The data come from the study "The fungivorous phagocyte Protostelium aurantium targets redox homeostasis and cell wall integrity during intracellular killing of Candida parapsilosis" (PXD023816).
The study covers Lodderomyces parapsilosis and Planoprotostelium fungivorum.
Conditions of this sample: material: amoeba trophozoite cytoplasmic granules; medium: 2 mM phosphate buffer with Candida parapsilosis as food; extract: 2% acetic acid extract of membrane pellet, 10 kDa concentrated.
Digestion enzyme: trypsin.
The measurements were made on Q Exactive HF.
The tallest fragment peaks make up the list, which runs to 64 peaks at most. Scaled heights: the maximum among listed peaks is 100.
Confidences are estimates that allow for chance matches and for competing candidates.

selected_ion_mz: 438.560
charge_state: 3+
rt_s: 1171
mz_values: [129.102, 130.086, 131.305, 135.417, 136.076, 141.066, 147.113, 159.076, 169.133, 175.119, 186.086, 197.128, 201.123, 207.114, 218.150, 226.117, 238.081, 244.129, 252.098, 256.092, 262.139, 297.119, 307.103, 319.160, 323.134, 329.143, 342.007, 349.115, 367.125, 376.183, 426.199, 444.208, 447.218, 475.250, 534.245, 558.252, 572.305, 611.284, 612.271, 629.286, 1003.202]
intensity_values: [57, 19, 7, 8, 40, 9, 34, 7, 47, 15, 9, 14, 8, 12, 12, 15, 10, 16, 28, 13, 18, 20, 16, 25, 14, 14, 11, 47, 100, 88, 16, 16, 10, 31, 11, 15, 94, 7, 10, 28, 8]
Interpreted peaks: y1-H2O = 129.102, y1-NH3 = 130.086, y1 = 147.113, internal PV-CO = 169.133, internal GQ = 186.086, internal PV = 197.128, b2-H2O = 226.117, b2 = 244.129, y2 = 262.139, y3 = 319.160, internal VGGD = 329.143, y4 = 376.183, internal PVGGD = 426.199, y5 = 475.250, b5 = 558.252, y6 = 572.305, b6-H2O = 611.284, b6 = 629.286
Peptide: DKEGQAIPVGGDK (0.99)
Elemental formula: C55H92N16O21
Intensity explained: 56%
Cleavages seen: 9 of 12
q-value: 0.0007
From protein: Calponin-homology (CH) domain-containing protein (PROFUN_04164, A0A2P6NVT1)
Protein's organism: Planoprotostelium fungivorum
Precursor neutral mass: 1312.658 Da
Order taken from the database: D1-K2, E3-Q5